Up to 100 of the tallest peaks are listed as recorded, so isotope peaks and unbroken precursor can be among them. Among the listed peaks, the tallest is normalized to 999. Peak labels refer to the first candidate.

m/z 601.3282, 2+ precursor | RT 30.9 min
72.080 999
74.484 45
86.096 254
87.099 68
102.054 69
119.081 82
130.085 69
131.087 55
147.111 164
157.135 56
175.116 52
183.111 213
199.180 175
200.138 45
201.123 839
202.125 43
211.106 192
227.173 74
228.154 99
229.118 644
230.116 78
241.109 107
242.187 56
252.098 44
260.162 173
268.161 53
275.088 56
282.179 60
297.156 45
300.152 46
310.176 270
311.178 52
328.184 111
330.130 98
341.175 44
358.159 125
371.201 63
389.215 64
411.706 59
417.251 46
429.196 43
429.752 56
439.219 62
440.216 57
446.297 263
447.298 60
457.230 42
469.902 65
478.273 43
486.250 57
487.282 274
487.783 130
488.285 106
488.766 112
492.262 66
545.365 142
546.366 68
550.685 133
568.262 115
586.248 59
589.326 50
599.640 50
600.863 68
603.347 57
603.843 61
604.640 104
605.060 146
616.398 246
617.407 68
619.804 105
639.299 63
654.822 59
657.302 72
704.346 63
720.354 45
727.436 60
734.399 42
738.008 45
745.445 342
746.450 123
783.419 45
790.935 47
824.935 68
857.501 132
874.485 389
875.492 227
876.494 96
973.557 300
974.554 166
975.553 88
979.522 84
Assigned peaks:
y(1)	147.11
y(4)	446.30
y(5)	545.37
y(6)	616.40
y(7)	745.45
y(8)	874.49
y(9)	973.56
y(9) 2+	487.28
b(2)	229.12
b(3)	328.18
b(4)	457.23
b(6)	657.30
y(1)-NH3	130.09
y(2)-H2O	242.19
y(7)-H2O	727.44
y(9)-H2O 2+	478.27
b(2)-H2O	211.11
b(3)-H2O	310.18
b(4)-H2O	439.22
b(5)-H2O	568.26
b(6)-H2O	639.30
a(1)	102.05
a(2)	201.12
int(EEA)	330.13
int(VEE)	358.16
int(VEEA)	429.20
Imm-V	72.08
Imm-L/I	86.10
a(2) iso1	202.13
b(3)-H2O iso1	311.18
y(4) iso1	447.30
y(9) 2+ iso1	487.78
y(9) 2+ iso2	488.29
y(5) iso1	546.37
y(6) iso1	617.41
y(7) iso1	746.45
y(8) iso1	875.49
y(8) iso2	876.49
y(9) iso1	974.55
y(9) iso2	975.55
Peptide candidates:
#1 EVVEEAVSVIK - strong, 90%
Elemental formula: C53H92N12O19
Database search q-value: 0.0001
Organism: Pseudomonas taiwanensis

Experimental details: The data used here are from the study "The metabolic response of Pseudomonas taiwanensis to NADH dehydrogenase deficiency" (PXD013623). Organism(s): Pseudomonas taiwanensis. Protein cleavage by trypsin. Instrument | 6550 iFunnel Q-TOF LC/MS.